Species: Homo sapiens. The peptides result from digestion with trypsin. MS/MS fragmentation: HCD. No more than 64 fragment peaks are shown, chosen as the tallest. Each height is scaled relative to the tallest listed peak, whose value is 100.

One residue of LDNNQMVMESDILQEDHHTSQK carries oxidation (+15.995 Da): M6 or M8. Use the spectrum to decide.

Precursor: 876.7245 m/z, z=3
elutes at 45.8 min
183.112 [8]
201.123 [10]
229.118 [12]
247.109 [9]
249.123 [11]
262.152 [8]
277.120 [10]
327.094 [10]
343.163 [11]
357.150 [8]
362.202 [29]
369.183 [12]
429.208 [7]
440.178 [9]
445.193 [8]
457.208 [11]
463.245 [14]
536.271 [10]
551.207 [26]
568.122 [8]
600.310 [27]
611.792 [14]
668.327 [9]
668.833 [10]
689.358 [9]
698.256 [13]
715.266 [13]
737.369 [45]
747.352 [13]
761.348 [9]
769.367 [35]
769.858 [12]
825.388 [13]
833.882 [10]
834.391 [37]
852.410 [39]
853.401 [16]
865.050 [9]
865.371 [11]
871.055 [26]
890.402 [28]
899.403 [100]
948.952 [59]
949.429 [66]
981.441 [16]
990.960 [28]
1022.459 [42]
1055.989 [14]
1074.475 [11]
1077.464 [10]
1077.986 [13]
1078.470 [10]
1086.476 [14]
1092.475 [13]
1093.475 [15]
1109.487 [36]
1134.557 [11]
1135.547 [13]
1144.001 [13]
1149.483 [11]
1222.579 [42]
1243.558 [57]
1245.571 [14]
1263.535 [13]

The site is M6, that is, LDNNQM[+15.9949]VMESDILQEDHHTSQK. The evidence from y(15)^2 at 899.403 and y(16)^2 at 948.952 fits M6 and not M8.

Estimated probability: 0.99
Peak identities:
* 362.202 = y(3)
* 463.245 = y(4)
* 600.310 = y(5)
* 737.369 = y(6)
* 369.183 = y(6)^2
* 852.410 = y(7)
* 981.441 = y(8)
* 1109.487 = y(9)
* 1222.579 = y(10)
* 611.792 = y(10)^2
* 668.327 = y(11)^2
* 769.367 = y(13)^2
* 833.882 = y(14)^2
* 899.403 = y(15)^2
* 948.952 = y(16)^2
* 1022.459 = y(17)^2
* 1086.476 = y(18)^2
* 229.118 = b(2)
* 343.163 = b(3)
* 457.208 = b(4)
* 834.391 = y(7)-H2O
* 1092.475 = y(9)-NH3
* 825.388 = y(14)-NH3^2
* 890.402 = y(15)-H2O^2
* 1077.464 = y(18)-H2O^2
* 1077.986 = y(18)-NH3^2
* 440.178 = b(4)-NH3
* 715.266 = b(6)-NH3
* 1074.475 = b(18)-H2O^2
* 201.123 = a(2)
* 429.208 = a(4)
* 871.055 = p-NH3^3
* 247.109 = internal M[+15.9949]V
* 357.150 = internal NNQ
* 445.193 = internal ESDI
* 668.833 = y(11)^2 M+1
* 1093.475 = y(9)-NH3 M+1